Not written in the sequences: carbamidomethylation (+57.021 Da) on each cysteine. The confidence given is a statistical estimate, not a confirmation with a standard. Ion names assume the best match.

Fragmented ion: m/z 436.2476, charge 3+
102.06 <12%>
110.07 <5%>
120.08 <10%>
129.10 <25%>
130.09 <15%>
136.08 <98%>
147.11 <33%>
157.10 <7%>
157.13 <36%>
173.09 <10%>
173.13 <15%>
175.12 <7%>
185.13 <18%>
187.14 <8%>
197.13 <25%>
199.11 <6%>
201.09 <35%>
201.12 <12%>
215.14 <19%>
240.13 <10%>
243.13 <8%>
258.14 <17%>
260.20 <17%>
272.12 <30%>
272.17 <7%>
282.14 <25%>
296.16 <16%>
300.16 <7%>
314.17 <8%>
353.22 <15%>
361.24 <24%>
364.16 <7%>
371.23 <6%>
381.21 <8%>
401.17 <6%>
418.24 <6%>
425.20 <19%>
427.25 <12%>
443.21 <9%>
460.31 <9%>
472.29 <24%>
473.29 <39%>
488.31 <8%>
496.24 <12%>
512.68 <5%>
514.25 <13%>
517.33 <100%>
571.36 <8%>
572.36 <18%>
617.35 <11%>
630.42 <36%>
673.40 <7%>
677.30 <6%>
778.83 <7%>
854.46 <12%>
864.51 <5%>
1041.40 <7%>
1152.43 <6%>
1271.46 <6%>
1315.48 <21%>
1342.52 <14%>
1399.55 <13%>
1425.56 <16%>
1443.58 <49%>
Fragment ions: 102.06: a1 | 129.10: y1-H2O | 130.09: y1-NH3 | 136.08: imm Y | 147.11: y1 | 157.10: internal GV | 157.13: internal IA-CO | 173.09: internal AE-CO | 173.13: internal VT-CO | 185.13: internal IA | 201.09: internal AE | 201.12: internal VT | 215.14: a2 | 240.13: internal GVT-H2O | 243.13: b2 | 258.14: internal GVT | 260.20: y2 | 272.12: internal AEA | 296.16: b3-H2O | 314.17: b3 | 361.24: y3 | 371.23: internal LGVT | 425.20: b4-H2O | 443.21: b4 | 460.31: y4 | 496.24: b5-H2O | 514.25: b5 | 517.33: y5 | 630.42: y6 | 677.30: b6 | 864.51: y8
Top hit: EIAEAYLGVTIK (secure)
Molecular formula: C60H99N13O19
Precursor error: +2.3 ppm
Share of listed intensity explained: 61%
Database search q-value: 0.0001

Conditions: organism=Arabidopsis thaliana. Sample conditions: strain: Col-0; material: root; treatment: biotin 150 µM, 1 h; extract: streptavidin pull-down of biotinylated proteins. The peptides come from proteins digested with trypsin. The mass spectrometer used for acquisition was Q Exactive HF. These are deconvoluted peaks, so an ion of higher charge, the precursor included, can appear at its 1+ m/z.